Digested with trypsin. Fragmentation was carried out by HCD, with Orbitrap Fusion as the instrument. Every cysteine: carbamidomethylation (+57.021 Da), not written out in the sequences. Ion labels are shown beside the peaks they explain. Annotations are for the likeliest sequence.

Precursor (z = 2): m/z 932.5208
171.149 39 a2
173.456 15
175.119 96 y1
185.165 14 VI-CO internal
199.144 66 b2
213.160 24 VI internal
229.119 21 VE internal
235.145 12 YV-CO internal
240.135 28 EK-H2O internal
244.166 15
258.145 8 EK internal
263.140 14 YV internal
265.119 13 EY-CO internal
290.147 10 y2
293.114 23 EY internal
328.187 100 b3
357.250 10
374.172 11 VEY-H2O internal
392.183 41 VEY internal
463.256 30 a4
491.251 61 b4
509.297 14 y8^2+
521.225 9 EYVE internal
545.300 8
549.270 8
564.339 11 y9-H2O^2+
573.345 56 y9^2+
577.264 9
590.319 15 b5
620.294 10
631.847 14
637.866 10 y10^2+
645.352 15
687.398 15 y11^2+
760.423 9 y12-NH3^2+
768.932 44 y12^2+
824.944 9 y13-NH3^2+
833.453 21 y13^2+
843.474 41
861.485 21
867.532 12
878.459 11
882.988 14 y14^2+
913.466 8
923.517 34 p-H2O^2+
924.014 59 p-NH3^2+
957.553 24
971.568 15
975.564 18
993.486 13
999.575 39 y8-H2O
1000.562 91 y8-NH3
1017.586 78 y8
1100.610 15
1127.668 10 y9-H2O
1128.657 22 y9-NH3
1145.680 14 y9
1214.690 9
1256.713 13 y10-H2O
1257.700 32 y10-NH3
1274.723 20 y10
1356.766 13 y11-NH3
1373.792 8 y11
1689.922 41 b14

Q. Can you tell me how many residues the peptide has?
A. 15 amino acid residues.

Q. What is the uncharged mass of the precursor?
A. 1863.027 Da, from (m/z − 1.00728) × 2.

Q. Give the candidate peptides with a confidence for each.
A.
  VVEYVEKPVIVYRDR | confident